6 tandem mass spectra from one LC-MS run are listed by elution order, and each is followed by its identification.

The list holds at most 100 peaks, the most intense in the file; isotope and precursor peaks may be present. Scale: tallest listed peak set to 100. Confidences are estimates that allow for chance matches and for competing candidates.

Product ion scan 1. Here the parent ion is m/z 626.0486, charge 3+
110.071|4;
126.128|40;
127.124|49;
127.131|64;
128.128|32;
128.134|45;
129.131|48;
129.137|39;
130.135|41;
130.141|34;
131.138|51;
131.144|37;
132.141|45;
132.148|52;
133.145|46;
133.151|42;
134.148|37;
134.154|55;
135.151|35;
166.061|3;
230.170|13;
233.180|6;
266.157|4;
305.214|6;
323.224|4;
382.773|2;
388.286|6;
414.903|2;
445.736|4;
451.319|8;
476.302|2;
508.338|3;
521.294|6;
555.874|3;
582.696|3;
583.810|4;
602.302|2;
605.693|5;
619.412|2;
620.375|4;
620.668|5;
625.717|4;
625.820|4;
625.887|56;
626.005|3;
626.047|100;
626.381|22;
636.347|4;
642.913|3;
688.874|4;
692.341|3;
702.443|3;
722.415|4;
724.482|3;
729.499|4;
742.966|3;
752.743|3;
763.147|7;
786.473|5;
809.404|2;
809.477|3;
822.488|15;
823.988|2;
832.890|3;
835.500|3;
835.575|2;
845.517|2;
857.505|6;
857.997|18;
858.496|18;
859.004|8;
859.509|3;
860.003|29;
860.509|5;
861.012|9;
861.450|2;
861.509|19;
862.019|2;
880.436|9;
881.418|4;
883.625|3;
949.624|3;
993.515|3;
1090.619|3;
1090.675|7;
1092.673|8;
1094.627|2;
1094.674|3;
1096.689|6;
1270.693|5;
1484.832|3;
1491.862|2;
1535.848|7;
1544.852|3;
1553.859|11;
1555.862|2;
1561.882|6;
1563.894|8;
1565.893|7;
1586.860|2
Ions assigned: reporter ion 126.128, reporter ion 127.124, reporter ion 127.131, reporter ion 128.128, reporter ion 128.134, reporter ion 129.131, reporter ion 129.137, reporter ion 130.135, reporter ion 130.141, reporter ion 131.138, reporter ion 131.144, reporter ion 132.141, reporter ion 132.148, reporter ion 133.145, reporter ion 133.151, reporter ion 134.148, reporter ion 134.154, reporter ion 135.151, cleaved tag 305.214, y1 451.319, b2 521.294, y4^2+ 555.874, prec-NH3^3+ 620.375, prec^3+ 626.047, prec^3+ iso1 626.381, y6^2+ 642.913, y8^2+ 742.966, b6 880.436, y2 883.625, b7 993.515
Putative peptide: [TMTpro]-SEASSNLK[TMTpro]K[TMTpro], 90%
Elemental formula: C63[13C]21H145N15[15N]6O25 | Share of listed intensity explained: 69% | Bonds covered: 7 of 8 | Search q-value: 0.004 | Neutral mass: 1875.124 Da | Order taken from the database: none

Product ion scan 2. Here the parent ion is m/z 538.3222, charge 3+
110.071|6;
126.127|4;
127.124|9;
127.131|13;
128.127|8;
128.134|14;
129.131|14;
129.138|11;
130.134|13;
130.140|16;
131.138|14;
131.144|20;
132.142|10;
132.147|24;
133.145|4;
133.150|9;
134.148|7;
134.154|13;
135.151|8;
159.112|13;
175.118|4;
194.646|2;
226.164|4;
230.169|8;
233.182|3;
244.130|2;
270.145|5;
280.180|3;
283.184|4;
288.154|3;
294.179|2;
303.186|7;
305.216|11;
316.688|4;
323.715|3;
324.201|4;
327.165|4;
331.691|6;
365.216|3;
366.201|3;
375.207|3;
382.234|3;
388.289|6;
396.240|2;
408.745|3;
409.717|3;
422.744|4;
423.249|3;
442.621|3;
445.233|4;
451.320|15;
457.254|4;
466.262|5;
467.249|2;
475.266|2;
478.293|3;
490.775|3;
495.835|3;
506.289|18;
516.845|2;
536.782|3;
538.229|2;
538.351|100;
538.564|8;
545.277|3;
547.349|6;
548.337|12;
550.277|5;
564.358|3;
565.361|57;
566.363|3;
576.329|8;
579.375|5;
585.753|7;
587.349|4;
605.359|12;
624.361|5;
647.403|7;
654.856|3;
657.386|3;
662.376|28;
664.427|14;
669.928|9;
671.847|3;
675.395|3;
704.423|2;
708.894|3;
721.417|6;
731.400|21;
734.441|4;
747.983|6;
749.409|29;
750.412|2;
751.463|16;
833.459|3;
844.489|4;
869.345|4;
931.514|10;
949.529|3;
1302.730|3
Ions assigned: reporter ion 126.127, reporter ion 127.124, reporter ion 127.131, reporter ion 128.127, reporter ion 128.134, reporter ion 129.131, reporter ion 129.138, reporter ion 130.134, reporter ion 130.140, reporter ion 131.138, reporter ion 131.144, reporter ion 132.142, reporter ion 132.147, reporter ion 133.145, reporter ion 133.150, reporter ion 134.148, reporter ion 134.154, reporter ion 135.151, y1^2+ 226.164, int. GSV 244.130, int. SLS-H2O 270.145, y2^2+ 283.184, int. SLS 288.154, cleaved tag 305.216, y3-NH3^2+ 324.201, y1 451.320, a3 478.293, b3 506.289, y2-H2O 547.349, y2-NH3 548.337, y2 565.361, y2 iso1 566.363, b4-H2O 587.349, b4 605.359, y3-NH3 647.403, b5 662.376, y3 664.427, a6 721.417, b6-H2O 731.400, y4-NH3 734.441, b6 749.409, b6 iso1 750.412, y4 751.463, b7-H2O 844.489, b8-H2O 931.514, b8 949.529
Putative peptide: [TMTpro]-GGSVGSLSVNK[TMTpro], 99%
Elemental formula: C57[13C]14H123N15[15N]4O22 | Share of listed intensity explained: 62% | Bonds covered: 8 of 10 | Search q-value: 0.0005 | Neutral mass: 1611.945 Da | Order taken from the database: G1-S3

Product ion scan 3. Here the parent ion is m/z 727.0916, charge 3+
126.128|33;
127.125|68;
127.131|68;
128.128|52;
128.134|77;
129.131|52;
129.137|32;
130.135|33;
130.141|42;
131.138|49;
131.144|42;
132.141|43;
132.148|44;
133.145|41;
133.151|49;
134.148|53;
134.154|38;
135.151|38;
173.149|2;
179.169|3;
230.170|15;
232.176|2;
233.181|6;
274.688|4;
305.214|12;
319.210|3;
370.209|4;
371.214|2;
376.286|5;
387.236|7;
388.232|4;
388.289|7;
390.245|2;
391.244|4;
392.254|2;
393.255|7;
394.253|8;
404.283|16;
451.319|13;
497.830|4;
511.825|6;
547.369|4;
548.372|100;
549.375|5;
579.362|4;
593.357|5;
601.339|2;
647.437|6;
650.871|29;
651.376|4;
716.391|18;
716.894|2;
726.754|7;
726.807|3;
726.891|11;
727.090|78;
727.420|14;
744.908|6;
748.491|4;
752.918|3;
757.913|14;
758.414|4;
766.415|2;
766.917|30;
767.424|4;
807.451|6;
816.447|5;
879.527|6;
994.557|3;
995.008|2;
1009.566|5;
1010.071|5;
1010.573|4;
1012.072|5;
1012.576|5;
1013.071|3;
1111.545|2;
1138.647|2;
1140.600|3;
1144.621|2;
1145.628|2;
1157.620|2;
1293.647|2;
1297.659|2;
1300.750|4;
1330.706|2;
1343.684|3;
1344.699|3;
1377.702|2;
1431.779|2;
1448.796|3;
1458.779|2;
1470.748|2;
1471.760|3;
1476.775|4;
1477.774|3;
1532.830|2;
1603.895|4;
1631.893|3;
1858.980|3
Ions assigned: reporter ion 126.128, reporter ion 127.125, reporter ion 127.131, reporter ion 128.128, reporter ion 128.134, reporter ion 129.131, reporter ion 129.137, reporter ion 130.135, reporter ion 130.141, reporter ion 131.138, reporter ion 131.144, reporter ion 132.141, reporter ion 132.148, reporter ion 133.145, reporter ion 133.151, reporter ion 134.148, reporter ion 134.154, reporter ion 135.151, y2^2+ 274.688, cleaved tag 305.214, a1 376.286, b1 404.283, y1 451.319, b4^2+ 511.825, y2 548.372, y2 iso1 549.375, b5^2+ 593.357, y3 647.437, b6^2+ 650.871, b6^2+ iso1 651.376, b7^2+ 716.391, b7^2+ iso1 716.894, prec^3+ 727.090, prec^3+ iso1 727.420, y4 748.491, b8-H2O^2+ 757.913, b8-H2O^2+ iso1 758.414, b8^2+ 766.917, b8^2+ iso1 767.424, b9-H2O^2+ 807.451, b9^2+ 816.447, y5 879.527, y6 994.557, y7-NH3 1140.600, y7 1157.620, b6 1300.750, y9 1343.684, y9 iso1 1344.699, b7 1431.779, b8 1532.830, a9 1603.895, b9 1631.893
Putative peptide: [TMTpro]-VK[TMTpro]GEYDMTVPK[TMTpro], 99%
Elemental formula: C80[13C]21H166N16[15N]6O27S | Share of listed intensity explained: 87% | Bonds covered: 9 of 10 | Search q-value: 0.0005 | Neutral mass: 2178.253 Da | Order taken from the database: G3-E4

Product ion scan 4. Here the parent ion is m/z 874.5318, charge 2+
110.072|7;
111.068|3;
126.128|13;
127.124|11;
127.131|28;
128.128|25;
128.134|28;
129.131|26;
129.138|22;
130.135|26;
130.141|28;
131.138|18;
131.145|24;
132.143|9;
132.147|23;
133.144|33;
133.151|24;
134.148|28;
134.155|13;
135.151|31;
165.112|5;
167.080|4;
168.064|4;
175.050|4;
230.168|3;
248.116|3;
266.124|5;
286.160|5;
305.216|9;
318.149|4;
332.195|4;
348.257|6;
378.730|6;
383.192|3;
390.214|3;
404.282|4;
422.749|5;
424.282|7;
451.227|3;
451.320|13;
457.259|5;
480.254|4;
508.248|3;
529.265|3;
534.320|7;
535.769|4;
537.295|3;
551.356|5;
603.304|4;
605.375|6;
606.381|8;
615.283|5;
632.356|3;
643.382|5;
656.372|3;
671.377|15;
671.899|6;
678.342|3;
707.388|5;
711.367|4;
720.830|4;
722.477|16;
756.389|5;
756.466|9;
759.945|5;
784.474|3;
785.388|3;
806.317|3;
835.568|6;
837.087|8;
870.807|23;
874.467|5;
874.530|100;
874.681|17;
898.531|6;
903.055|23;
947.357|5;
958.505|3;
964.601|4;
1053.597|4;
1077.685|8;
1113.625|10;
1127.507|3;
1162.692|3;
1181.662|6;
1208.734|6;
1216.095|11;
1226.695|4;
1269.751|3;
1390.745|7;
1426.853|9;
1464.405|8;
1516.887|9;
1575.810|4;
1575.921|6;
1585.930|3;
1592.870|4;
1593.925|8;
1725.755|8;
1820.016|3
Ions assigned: H immonium 110.072, reporter ion 126.128, reporter ion 127.124, reporter ion 127.131, reporter ion 128.128, reporter ion 128.134, reporter ion 129.131, reporter ion 129.138, reporter ion 130.135, reporter ion 130.141, reporter ion 131.138, reporter ion 131.145, reporter ion 132.143, reporter ion 132.147, reporter ion 133.144, reporter ion 133.151, reporter ion 134.148, reporter ion 134.155, reporter ion 135.151, int. GAH 266.124, cleaved tag 305.216, int. AHLE 451.227, y1 451.320, b6^2+ 457.259, b3 534.320, y9^2+ 643.382, b4 671.377, y10^2+ 671.899, y4 722.477, a5 756.466, b5 784.474, y5 835.568, prec^2+ 874.530, y6 964.601, y7 1077.685, b8 1113.625, b9 1226.695
Putative peptide: [TMTpro]-TGAHLELSLAK[TMTpro], 99%
Elemental formula: C66[13C]14H136N16[15N]4O22 | Share of listed intensity explained: 65% | Bonds covered: 10 of 10 | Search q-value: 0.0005 | Neutral mass: 1747.049 Da | Order taken from the database: none

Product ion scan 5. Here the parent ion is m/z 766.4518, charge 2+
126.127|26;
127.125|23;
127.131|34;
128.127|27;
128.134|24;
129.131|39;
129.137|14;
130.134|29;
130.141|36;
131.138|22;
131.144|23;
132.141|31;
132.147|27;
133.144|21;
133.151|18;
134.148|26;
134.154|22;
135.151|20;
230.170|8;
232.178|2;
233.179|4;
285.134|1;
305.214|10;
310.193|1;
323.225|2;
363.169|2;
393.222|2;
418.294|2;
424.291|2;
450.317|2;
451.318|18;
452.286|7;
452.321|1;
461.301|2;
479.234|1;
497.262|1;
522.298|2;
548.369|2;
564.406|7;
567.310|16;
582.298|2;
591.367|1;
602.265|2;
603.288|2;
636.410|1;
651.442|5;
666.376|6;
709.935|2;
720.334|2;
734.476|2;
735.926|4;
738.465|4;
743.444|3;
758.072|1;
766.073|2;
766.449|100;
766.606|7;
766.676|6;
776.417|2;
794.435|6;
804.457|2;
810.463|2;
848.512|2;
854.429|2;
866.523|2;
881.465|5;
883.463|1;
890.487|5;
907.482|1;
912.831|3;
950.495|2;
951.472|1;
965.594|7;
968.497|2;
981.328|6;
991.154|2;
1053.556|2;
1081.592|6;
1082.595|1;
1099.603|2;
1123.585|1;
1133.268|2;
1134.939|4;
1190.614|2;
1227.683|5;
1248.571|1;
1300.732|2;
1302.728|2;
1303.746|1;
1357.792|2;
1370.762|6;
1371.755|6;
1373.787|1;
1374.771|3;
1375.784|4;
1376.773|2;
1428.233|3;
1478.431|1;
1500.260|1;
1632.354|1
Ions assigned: reporter ion 126.127, reporter ion 127.125, reporter ion 127.131, reporter ion 128.127, reporter ion 128.134, reporter ion 129.131, reporter ion 129.137, reporter ion 130.134, reporter ion 130.141, reporter ion 131.138, reporter ion 131.144, reporter ion 132.141, reporter ion 132.147, reporter ion 133.144, reporter ion 133.151, reporter ion 134.148, reporter ion 134.154, reporter ion 135.151, cleaved tag 305.214, a1 424.291, y1 451.318, b1 452.286, y1 iso1 452.321, y2 564.406, b2 567.310, y3 651.442, b3 666.376, y4 738.465, prec^2+ 766.449, b4-H2O 776.417, b4 794.435, y5-H2O 848.512, y5 866.523, b5 881.465, b6-H2O 950.495, b6-NH3 951.472, y6 965.594, b6 968.497, b7 1081.592, b7 iso1 1082.595
Putative peptide: [TMTpro]-FDVQSSLK[TMTpro], 99%
Elemental formula: C57[13C]14H116N12[15N]4O20 | Share of listed intensity explained: 82% | Bonds covered: 7 of 7 | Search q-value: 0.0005 | Neutral mass: 1530.889 Da | Order taken from the database: none

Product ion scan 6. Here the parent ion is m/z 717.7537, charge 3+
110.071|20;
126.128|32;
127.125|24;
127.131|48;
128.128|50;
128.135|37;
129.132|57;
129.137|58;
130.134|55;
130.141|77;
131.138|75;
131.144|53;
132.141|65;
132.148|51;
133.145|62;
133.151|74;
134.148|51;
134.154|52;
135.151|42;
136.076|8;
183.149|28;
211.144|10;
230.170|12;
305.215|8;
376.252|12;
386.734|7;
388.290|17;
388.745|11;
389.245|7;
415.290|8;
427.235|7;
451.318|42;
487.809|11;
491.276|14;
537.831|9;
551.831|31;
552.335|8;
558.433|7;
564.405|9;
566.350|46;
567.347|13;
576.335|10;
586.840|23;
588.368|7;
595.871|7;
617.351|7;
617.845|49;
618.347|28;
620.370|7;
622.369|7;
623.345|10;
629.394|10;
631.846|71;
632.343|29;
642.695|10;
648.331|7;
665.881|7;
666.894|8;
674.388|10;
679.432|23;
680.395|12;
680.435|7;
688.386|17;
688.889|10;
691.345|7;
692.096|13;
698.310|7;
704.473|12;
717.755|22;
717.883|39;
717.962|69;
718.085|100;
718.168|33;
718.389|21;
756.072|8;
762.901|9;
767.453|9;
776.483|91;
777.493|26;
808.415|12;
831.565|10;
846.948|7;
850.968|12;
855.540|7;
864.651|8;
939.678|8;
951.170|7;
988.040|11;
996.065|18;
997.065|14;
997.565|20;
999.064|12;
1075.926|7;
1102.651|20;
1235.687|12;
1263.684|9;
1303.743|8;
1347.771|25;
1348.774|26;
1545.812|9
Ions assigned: reporter ion 126.128, reporter ion 127.125, reporter ion 127.131, reporter ion 128.128, reporter ion 128.135, reporter ion 129.132, reporter ion 129.137, reporter ion 130.134, reporter ion 130.141, reporter ion 131.138, reporter ion 131.144, reporter ion 132.141, reporter ion 132.148, reporter ion 133.145, reporter ion 133.151, reporter ion 134.148, reporter ion 134.154, reporter ion 135.151, cleaved tag 305.215, y4^2+ 388.745, y4^2+ iso1 389.245, y1 451.318, b7^2+ 551.831, b7^2+ iso1 552.335, y2 566.350, b8^2+ 631.846, b8^2+ iso1 632.343, y3 679.432, y3 iso1 680.435, b9^2+ 688.386, b9^2+ iso1 688.889, prec^3+ 717.755, y4 776.483, y4 iso1 777.493, b12^2+ 850.968, b5-NH3 855.540, b7 1102.651
Putative peptide: [TMTpro]-RLNLATEC[Carbamidomethyl]LPLDK[TMTpro], 99%
Elemental formula: C82[13C]14H165N21[15N]4O27S | Share of listed intensity explained: 60% | Bonds covered: 6 of 12 | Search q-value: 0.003 | Neutral mass: 2150.239 Da | Order taken from the database: R1-E7

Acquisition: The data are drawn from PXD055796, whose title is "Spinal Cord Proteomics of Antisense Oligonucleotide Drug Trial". Biological source: Homo sapiens. The sample: run type: fraction series; material: spinal cord tissue; extract: high-pH reversed-phase peptide fraction; fraction: 06. Enzyme used for proteolysis: trypsin. The measurements used Orbitrap Astral as the mass spectrometer and HCD for fragmentation.